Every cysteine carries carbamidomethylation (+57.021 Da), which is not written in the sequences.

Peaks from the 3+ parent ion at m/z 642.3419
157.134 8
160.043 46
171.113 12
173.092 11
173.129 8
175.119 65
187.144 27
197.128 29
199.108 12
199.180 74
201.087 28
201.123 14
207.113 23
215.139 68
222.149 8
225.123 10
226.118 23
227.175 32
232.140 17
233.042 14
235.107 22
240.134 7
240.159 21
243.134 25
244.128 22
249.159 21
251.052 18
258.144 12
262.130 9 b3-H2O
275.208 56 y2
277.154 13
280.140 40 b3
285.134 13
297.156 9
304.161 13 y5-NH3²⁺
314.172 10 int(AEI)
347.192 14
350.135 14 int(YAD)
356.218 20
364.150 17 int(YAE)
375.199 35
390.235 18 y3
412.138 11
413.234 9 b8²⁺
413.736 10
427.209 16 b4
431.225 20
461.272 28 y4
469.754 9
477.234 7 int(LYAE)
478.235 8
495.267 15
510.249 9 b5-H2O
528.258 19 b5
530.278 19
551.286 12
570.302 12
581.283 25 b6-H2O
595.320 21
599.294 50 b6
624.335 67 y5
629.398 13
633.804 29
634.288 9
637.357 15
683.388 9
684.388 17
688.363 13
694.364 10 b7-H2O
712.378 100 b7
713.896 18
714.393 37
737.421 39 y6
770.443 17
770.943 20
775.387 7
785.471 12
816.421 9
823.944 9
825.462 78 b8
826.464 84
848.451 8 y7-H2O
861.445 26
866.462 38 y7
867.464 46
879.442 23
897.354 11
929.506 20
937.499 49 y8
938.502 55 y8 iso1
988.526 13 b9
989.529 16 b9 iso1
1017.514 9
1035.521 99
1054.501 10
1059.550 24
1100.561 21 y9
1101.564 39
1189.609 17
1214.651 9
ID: AAHFTALLYAEIYADKK 0.99
PTMs: none; Elemental formula: C91H137N21O25; Monoisotopic mass: 1924.0094 Da; Matched intensity: 35%; Backbone bonds with an ion: 13 of 16; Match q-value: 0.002; Protein: Serine-protein kinase ATM (ATM, Q13315); Protein positions: 1949-1965; Observed mass: 1924.004 Da; Peptide ends: one end was not made by the enzyme; Order not fixed by the main ion series: A1-H3

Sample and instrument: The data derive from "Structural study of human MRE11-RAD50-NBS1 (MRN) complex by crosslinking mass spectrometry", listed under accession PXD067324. Source organism: Homo sapiens. Sample conditions: material: purified recombinant MRN complex with ATM and DNA; strain: Expi293F (expression host); treatment: BS3 crosslinking with 80 bp dsDNA, ATP and ATM; extract: in-gel trypsin digest. The protease here was trypsin. The spectra were recorded on Orbitrap Exploris 480. Multiply charged fragments may be listed at their singly charged m/z, since the data were charge-deconvoluted.